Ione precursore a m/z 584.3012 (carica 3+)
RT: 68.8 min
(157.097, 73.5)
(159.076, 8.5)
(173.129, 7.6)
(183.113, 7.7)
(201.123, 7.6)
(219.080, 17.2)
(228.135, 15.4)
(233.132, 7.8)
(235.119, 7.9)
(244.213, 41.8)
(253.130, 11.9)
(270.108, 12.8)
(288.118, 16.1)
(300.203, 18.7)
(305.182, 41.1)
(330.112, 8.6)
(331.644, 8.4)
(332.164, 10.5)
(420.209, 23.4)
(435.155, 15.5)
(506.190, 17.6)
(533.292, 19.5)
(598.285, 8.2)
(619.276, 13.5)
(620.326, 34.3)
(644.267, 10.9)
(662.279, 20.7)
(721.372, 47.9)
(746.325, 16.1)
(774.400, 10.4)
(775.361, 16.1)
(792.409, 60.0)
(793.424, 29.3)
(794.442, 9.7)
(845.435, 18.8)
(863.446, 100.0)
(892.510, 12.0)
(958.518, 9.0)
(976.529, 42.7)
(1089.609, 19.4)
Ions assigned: 305.182 is y3, 420.209 is y4, 533.292 is y5, 620.326 is y6, 721.372 is y7, 792.409 is y8, 863.446 is y9, 976.529 is y10, 1089.609 is y11, 157.097 is b2, 228.135 is b3, 662.279 is b7, 775.361 is b8, 774.400 is y8-18, 845.435 is y9-18, 958.518 is y10-18, 598.285 is b7-64, 644.267 is b7-18, 159.076 is AS internal, 173.129 is SL-28 internal, 183.113 is SL-18 internal, 201.123 is SL internal, 219.080 is AM(+15.99) internal, 270.108 is ASE-18 internal, 288.118 is ASE internal, 332.164 is AM(+15.99)I internal, 435.155 is SEAM(+15.99) internal
Likeliest peptide: GVASEAM(+15.99)ILAATSLDGTK - high
Mods: oxidation on M7; Chemical formula: C73H127N19O28S; Calculated monoisotopic mass: 1749.8819 Da; Error: -0.1 ppm; Explained intensity: 77%; Bonds covered: 11 of 17; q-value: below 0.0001; Measured neutral mass: 1749.882 Da

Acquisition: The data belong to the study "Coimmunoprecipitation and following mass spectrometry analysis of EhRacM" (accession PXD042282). The sample is from Entamoeba histolytica HM-1:IMSS. DSP crosslinking, anti-HA agarose immunoprecipitation, HA-peptide elution; SP3 cleanup, reduction/alkylation, on-bead trypsin digestion; nanoLC C18 reverse-phase, Orbitrap Fusion Lumos DDA with HCD; Mascot/Scaffold search. Experimental condition: strain: HM-1:IMSS; material: trophozoites; genotype: empty vector (pEhEx-HA mock); treatment: DSP crosslinking; medium: BIS medium; extract: anti-HA co-immunoprecipitation eluate. Protein digestion was performed with trypsin. MS used: Orbitrap Fusion Lumos.